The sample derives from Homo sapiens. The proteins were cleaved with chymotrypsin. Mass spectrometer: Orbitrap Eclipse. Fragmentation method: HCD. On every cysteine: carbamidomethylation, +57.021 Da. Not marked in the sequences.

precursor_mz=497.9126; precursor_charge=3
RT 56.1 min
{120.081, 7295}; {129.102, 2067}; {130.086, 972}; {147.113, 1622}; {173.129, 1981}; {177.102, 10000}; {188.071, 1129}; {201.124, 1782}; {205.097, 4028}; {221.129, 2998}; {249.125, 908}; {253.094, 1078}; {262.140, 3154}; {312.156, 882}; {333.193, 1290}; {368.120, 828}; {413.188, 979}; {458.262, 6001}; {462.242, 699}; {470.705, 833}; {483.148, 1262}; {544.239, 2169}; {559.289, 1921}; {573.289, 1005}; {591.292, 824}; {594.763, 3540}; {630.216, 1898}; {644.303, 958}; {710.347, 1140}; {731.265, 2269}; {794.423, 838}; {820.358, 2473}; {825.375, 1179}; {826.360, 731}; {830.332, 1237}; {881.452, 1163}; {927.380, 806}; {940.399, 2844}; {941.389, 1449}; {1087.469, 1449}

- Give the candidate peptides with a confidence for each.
  RFASENDLPEWK - secure

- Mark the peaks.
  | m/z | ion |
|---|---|
| 120.081 | Imm-F |
| 129.102 | y1-H2O |
| 130.086 | y1-NH3 |
| 147.113 | y1 |
| 333.193 | y2 |
| 462.242 | b4 |
| 559.289 | y4 |
| 591.292 | b5 |
| 820.358 | b7 |

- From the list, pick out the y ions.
  y1, y2 and y4.

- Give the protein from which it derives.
  Ran-specific GTPase-activating protein (RANBP1, P43487), residues 57 to 68.

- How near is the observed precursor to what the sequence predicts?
  By calculation the m/z is 497.9124, which means an error of +0.4 ppm.

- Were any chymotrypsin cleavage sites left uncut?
  2: after F2 and W11.